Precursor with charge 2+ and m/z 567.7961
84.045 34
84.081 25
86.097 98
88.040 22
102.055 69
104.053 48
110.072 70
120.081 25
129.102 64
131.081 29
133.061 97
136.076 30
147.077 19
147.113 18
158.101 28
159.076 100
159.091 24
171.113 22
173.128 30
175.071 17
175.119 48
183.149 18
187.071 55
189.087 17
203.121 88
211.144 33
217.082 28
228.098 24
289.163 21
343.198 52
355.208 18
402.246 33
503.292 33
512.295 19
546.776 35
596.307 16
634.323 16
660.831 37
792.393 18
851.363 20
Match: ASSSSMKIPLN - uncertain, 40%
Measured neutral mass: 1133.578 Da
Explained peaks: 133.06 y1+; 343.20 y3+; 159.08 b2+; 792.39 b8+; 228.10 b3-H2O+; 131.08 a2+; 84.08 immonium K-NH3; 86.10 immonium L/I; 104.05 immonium M

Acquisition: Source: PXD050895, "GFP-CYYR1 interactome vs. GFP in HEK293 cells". Taxonomy: Homo sapiens. Enzyme used for proteolysis: trypsin. The measurements used Q Exactive HF-X as the mass spectrometer and HCD for fragmentation.